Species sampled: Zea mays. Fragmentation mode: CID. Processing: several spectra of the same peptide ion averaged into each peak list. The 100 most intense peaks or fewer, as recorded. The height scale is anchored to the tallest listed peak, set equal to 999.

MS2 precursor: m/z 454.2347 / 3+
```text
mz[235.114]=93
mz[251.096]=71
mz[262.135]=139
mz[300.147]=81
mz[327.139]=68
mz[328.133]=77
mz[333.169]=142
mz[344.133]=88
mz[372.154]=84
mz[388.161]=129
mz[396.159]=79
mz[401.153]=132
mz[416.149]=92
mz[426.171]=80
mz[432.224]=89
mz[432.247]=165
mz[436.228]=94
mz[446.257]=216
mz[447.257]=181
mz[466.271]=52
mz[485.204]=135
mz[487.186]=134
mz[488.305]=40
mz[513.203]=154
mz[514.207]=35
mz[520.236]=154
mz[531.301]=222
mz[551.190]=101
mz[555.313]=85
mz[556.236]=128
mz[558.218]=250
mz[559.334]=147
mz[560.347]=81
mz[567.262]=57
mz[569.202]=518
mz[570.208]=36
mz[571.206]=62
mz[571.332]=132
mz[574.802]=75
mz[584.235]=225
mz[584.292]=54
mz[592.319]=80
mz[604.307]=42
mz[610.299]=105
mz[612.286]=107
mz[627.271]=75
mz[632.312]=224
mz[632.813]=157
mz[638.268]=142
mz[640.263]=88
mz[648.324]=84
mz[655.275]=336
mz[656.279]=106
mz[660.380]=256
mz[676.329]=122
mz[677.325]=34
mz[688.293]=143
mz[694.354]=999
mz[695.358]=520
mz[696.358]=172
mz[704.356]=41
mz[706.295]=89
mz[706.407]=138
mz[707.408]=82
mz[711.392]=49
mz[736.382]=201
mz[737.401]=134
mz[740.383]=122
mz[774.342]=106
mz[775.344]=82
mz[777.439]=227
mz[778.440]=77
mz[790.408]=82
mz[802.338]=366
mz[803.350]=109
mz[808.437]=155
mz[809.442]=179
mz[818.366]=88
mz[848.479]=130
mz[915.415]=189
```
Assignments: 802.338 [b7]; 655.275 [b6]; 777.439 [y7]; 584.235 [b5]; 632.312 [y11++]; 446.257 [y4]; 915.415 [b8]; 632.813 [y11++ 13C]; 513.203 [b4]; 559.334 [y5]; 333.169 [y3]; 262.135 [y2]; 706.407 [y6]; 485.204 [a4]; 487.186 [internal DYHA]; 848.479 [y8]; 556.236 [a5]; 803.350 [b7 13C]; 774.342 [a7]; 656.279 [b6 13C]; 416.149 [internal DYH]; 775.344 [a7 13C]; 707.408 [y6 13C]; 300.147 [internal LAD]; 328.133 [b6++]; 778.440 [y7 13C]; 574.802 [y10++]; 627.271 [a6]; 514.207 [b4 13C]
Likeliest peptide: PDYHAAFILADK (prob. 0.99)
Monoisotopic mass: 1359.6823 Da
Explained intensity: 37%
Residues whose order the peaks leave open: Y3-H4, D11-K12